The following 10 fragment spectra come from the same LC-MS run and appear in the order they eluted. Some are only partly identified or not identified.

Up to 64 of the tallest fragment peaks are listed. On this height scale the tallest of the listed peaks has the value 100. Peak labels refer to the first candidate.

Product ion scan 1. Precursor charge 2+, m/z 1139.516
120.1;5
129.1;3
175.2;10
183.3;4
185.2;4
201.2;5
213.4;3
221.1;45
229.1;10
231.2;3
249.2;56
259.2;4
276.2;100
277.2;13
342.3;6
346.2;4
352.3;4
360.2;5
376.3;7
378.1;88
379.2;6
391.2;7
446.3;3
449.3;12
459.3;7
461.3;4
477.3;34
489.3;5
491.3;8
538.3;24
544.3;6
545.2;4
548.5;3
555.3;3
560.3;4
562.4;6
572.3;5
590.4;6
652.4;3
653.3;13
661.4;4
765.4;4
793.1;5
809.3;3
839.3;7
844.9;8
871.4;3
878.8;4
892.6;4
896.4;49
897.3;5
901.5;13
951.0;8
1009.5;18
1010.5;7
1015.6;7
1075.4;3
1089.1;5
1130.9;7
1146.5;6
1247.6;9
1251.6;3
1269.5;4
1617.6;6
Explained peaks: 175.2 is y1 +R | 276.2 is y2 +T | 391.2 is y3 +D | 538.3 is y4 +F | 653.3 is y5 +D | 839.3 is y7 +GE | 896.4 is y8 +G | 1009.5 is y9 +L | 1146.5 is y10 +H | 1247.6 is y11 +T | 1617.6 is y15 | 809.3 is y15^2 | 844.9 is y16^2 +A | 901.5 is y17^2 +L | 951.0 is y18^2 +V | 1015.6 is y19^2 +E | 1089.1 is y20^2 +F | 249.2 is b2 +TF | 378.1 is b3 +E | 477.3 is b4 +V | 590.4 is b5 +L | 661.4 is b6 +A | 1269.5 is b12 | 259.2 is y2-17 | 231.2 is b2-18 | 360.2 is b3-18 | 459.3 is b4-18 | 572.3 is b5-18 | 1251.6 is b12-18 | 221.1 is a2 | 449.3 is a4 | 562.4 is a5 | 120.1 is immonium F | 379.2 is b3+i | 897.3 is y8+i | 1010.5 is y9+i
Putative peptide: TFEVLATN(-nh3)GDTHLGGEDFDTR, probability 70%

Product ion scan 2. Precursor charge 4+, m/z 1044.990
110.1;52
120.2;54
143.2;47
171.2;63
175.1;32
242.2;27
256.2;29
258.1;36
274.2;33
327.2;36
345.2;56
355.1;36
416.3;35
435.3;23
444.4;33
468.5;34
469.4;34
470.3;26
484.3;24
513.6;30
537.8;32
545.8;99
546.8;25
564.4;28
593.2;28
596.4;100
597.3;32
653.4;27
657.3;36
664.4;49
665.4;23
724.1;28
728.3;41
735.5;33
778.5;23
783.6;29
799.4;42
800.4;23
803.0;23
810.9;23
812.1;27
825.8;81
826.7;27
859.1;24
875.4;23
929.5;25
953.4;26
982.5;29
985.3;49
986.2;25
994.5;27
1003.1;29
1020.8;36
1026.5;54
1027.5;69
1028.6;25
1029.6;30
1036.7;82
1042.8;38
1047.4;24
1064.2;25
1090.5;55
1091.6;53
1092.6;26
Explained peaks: 175.1 is y1 +R | 657.3 is y5 | 728.3 is y6 +A | 799.4 is y7 +A | 1090.5 is y10 +PGH | 596.4 is y11^2 +T | 171.2 is b2 +VA | 258.1 is b3 +S | 875.4 is b18^2 | 1047.4 is b21^2 +ETD | 953.4 is b11-18 | 143.2 is a2 | 110.1 is immonium H | 120.2 is immonium F | 800.4 is y7+i
Putative peptide: VASGEAGGITQHIGAYHVETDN(deam)GMITFLDTPGHAAFTSM(ox)R, probability 35%

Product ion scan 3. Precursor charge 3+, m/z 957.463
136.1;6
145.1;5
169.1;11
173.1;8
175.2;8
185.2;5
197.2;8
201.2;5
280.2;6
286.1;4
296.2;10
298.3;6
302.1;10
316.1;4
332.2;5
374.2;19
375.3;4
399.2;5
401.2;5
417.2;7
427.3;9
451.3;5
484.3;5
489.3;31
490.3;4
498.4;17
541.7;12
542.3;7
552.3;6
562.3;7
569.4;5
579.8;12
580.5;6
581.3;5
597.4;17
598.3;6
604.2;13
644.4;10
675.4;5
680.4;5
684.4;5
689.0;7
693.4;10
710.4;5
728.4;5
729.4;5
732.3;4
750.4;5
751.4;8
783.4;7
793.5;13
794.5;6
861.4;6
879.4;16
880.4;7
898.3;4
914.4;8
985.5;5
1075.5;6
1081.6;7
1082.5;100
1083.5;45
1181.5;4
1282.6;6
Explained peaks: 175.2 is y1 +R | 374.2 is y3 +AQ | 489.3 is y4 +D | 604.2 is y5 +N(deam) | 751.4 is y6 +F | 914.4 is y7 +Y | 985.5 is y8 +A | 1082.5 is y9 +P | 541.7 is y9^2 | 1181.5 is y10 +V | 1282.6 is y11 +T | 783.4 is y14^2 +AVI | 173.1 is b2 +TA | 302.1 is b3 +E | 417.2 is b4 +D | 693.4 is b6 +YL | 750.4 is b7 +G | 879.4 is b8 +E | 1075.5 is b10 +PV | 689.0 is b13^2 +TEA | 286.1 is y2-17 | 399.2 is b4-18 | 562.3 is b5-18 | 675.4 is b6-18 | 732.3 is b7-18 | 861.4 is b8-18 | 145.1 is a2 | 136.1 is immonium Y | 375.3 is y3+i | 490.3 is y4+i | 880.4 is b8+i | 1083.5 is y9+i
Putative peptide: TAEDYLGEPVTEAVITVPAYFN(deam)DAQR, probability 98%
Theoretical neutral mass: 2869.3658 Da | Matched intensity: 63%

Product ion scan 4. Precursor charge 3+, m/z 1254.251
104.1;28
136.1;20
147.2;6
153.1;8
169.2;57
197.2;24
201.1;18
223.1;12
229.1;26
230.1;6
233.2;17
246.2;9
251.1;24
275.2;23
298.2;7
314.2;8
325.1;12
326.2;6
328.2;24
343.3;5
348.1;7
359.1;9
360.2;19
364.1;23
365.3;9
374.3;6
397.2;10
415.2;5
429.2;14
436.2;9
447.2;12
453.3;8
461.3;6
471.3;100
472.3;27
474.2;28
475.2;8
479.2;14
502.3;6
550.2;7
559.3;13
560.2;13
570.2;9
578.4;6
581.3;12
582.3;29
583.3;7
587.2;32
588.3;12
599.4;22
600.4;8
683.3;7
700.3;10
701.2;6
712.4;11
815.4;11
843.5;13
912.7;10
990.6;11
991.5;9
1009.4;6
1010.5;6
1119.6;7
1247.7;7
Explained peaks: 147.2 is y1 +K | 275.2 is y3 +GA | 374.3 is y4 +V | 471.3 is y5 +P | 599.4 is y6 +Q | 712.4 is y7 +I | 843.5 is y8 +M | 990.6 is y9 +F | 1119.6 is y10 +E | 1247.7 is y11 +Q | 251.1 is b2 +YS | 479.2 is b4 +MP | 578.4 is b5 +V | 201.1 is y2-17 | 453.3 is y5-18 | 581.3 is y6-18 | 582.3 is y6-17 | 364.1 is b3-18 | 461.3 is b4-18 | 223.1 is a2 | 550.2 is a5 | 560.2 is b5-18 or y10^2 | 104.1 is immonium M | 136.1 is immonium Y | 472.3 is y5+i | 583.3 is y6-17+i | 600.4 is y6+i | 991.5 is y9+i
Putative peptide: YSMPVPMMN(deam)IINGGEHADNNVDIQEFMIQPVGAK, probability 60% or YSMPVPMMNIIN(deam)GGEHADNNVDIQEFMIQPVGAK, probability 20%
Same sequence; the site is what is uncertain.

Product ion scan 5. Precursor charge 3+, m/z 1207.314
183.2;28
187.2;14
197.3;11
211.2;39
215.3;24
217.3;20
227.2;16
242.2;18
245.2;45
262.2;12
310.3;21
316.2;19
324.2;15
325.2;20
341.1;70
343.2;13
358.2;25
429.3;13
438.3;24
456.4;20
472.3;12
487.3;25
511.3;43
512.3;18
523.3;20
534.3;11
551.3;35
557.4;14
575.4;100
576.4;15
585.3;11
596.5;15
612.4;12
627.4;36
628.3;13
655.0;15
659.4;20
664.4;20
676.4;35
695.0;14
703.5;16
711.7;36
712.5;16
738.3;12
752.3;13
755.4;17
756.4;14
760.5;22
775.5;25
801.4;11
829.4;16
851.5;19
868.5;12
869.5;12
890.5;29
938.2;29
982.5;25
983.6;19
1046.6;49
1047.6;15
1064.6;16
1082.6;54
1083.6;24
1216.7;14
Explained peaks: 575.4 is y5 | 676.4 is y6 +T | 775.5 is y7 +V | 890.5 is y8 +D | 1046.6 is y10 +GV | 1216.7 is y12 +GI | 695.0 is y14^2 +GD | 938.2 is y18^2 | 215.3 is b2 +IT | 456.4 is b4 +LQ | 869.5 is b8 | 1082.6 is b10 +NV | 655.0 is b12^2 +PE | 711.7 is b13^2 +N | 760.5 is b14^2 +P | 242.2 is y2-18 | 557.4 is y5-18 | 659.4 is y6-17 | 310.3 is b3-18 | 438.3 is b4-18 | 187.2 is a2 | 576.4 is y5+i | 1047.6 is y10+i | 1083.6 is b10+i
Putative peptide: ITLQN(deam)GKLNVPENPIIPFIEGDGIGVDVTPAM(ox)LK, probability 75% or ITLQNGKLN(deam)VPENPIIPFIEGDGIGVDVTPAM(ox)LK, probability 20%
Same sequence; the site is what is uncertain.

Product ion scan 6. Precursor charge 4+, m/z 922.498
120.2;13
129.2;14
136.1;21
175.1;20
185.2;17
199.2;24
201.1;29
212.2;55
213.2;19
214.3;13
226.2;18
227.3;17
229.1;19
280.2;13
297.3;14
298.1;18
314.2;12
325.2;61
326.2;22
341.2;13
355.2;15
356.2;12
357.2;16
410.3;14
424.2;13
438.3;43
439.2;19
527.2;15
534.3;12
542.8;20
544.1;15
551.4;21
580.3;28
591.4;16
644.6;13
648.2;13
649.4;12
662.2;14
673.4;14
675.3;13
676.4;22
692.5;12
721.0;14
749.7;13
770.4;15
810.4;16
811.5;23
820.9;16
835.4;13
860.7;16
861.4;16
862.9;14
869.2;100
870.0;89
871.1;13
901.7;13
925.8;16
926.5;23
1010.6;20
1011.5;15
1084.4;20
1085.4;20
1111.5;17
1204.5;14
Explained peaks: 175.1 is y1 +R | 673.4 is y6 | 1010.6 is y9 +AEH | 1111.5 is y10 +T | 721.0 is y13^2 +N(deam)DV | 770.4 is y14^2 +V | 820.9 is y15^2 +T | 869.2 is y16^2 +P | 925.8 is y17^2 +I | 229.1 is b2 +DI | 298.1 is b3-18 | 201.1 is a2 | 810.4 is y7 or b8 | 1011.5 is y9+i
Putative peptide: DISPQAPTHILIIPNILIPTVN(deam)DVTAEHEQALGR, probability 85%
Theoretical neutral mass: 3685.9679 Da | Matched intensity: 25%

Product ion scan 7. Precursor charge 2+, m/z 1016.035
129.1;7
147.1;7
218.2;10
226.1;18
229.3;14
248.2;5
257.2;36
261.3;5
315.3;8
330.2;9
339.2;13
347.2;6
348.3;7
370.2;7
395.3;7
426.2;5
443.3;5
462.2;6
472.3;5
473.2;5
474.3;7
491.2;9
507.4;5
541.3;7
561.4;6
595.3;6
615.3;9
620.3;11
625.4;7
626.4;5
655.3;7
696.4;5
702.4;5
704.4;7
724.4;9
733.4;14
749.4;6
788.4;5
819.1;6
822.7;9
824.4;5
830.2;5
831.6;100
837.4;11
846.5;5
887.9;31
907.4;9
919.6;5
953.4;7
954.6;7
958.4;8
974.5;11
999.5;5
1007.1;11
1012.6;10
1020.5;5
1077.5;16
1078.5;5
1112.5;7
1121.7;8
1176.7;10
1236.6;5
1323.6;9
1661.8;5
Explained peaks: 147.1 is y1 +K | 491.2 is y4 +EQS | 620.3 is y5 +E | 733.4 is y6 +L | 846.5 is y7 +L | 974.5 is y9 +GA | 1121.7 is y10 +F | 561.4 is y10^2 | 1236.6 is y11 +D | 1323.6 is y12 +S | 1661.8 is y15 +PQL | 831.6 is y15^2 | 887.9 is y16^2 +L | 257.2 is b2 +LE(me) | 370.2 is b3 +L | 595.3 is b5 +PQ | 129.1 is y1-18 | 474.3 is y4-17 | 822.7 is y15-18^2 | 229.3 is a2 | 1007.1 is parent-18^2
Putative peptide: LE(me)LPQLSDFGALLEEQSK, probability 90%
Theoretical neutral mass: 2030.0572 Da | Matched intensity: 50%

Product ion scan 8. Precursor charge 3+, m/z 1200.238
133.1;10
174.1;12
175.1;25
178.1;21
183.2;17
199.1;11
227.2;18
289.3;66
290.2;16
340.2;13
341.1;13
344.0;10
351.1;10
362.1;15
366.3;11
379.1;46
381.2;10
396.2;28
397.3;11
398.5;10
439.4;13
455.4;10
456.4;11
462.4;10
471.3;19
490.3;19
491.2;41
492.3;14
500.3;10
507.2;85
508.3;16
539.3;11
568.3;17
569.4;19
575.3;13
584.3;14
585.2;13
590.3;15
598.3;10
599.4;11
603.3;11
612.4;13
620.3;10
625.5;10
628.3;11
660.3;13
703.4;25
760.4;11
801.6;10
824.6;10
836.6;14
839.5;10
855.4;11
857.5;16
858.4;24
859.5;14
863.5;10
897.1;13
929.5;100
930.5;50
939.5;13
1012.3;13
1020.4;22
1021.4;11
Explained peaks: 175.1 is y1 +R | 289.3 is y3 +GG | 491.2 is y5 +SD | 590.3 is y6 +V | 703.4 is y7 +L | 929.5 is y9 +PE | 379.1 is b2 +C(cam)W(diox) | 507.2 is b3 +Q | 620.3 is b4 +L | 660.3 is b5-17 | 133.1 is a1 | 351.1 is a2 | 1020.4 is b18^2 or y21^2 | 492.3 is y5+i | 508.3 is b3+i | 930.5 is y9+i
Putative peptide: C(cam)W(diox)QLGDANPILFIHDVGAGGLSNAMPELVSDGGR, probability 40%

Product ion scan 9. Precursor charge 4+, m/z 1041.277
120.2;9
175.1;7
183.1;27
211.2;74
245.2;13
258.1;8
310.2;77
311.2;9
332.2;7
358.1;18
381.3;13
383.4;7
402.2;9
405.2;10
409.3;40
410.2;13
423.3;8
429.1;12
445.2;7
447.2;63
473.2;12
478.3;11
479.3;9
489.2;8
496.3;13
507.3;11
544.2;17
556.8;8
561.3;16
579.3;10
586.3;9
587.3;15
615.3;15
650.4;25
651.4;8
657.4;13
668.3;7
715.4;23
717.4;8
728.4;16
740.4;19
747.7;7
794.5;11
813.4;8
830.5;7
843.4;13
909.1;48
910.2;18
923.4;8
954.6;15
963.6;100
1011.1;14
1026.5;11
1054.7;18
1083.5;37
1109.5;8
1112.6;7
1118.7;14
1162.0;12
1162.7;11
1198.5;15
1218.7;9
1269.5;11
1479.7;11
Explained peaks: 423.3 is y3 +YLK | 586.3 is y4 +Y | 657.4 is y5 +A | 794.5 is y6 +H | 923.4 is y7 +E | 1109.5 is y8 +W | 747.7 is y12^2 | 909.1 is y15^2 +PIL | 1011.1 is y17^2 +GF | 1054.7 is y18^2 +S | 1118.7 is y20^2 +GA | 1162.0 is y21^2 +S | 1218.7 is y22^2 +I | 211.2 is b2 +(+26)-LA | 310.2 is b3 +V | 409.3 is b4 +V | 496.3 is b5 +S | 668.3 is b7 +TA | 1112.6 is b11 | 556.8 is b11^2 | 405.2 is y3-18 | 478.3 is b5-18 | 579.3 is b6-18 | 650.4 is b7-18 | 183.1 is a2 | 381.3 is a4 | 120.2 is immonium F | 410.2 is b4+i | 651.4 is b7-18+i
Putative peptide: (+26)-LAVVSTANQDSPLM(ox)GEAISGASGFPILGLDVWEHAYYLK, probability 90%
Theoretical neutral mass: 4161.0769 Da | Matched intensity: 48%

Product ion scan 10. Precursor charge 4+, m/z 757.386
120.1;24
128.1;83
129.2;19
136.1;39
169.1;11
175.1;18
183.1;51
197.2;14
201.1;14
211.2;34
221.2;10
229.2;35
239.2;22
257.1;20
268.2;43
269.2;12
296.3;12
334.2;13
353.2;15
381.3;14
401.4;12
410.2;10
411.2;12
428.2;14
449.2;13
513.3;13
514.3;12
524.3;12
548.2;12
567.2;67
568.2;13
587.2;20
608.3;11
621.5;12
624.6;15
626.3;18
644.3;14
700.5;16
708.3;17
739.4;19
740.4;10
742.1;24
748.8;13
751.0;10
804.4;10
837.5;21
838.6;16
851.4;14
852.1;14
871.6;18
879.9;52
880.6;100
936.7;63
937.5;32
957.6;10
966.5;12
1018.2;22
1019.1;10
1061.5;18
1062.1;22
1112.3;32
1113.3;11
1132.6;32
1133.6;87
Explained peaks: no ion series assigned
Putative peptide: no confident match

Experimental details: Conditions of this sample: organism: Salmonella enterica serovar Typhimurium; material: cells; medium: M9CA medium with glucose. The proteins had been digested by trypsin. The instrument in this experiment was Orbitrap Fusion Lumos. The fragment scans are low resolution (about ±0.5 m/z).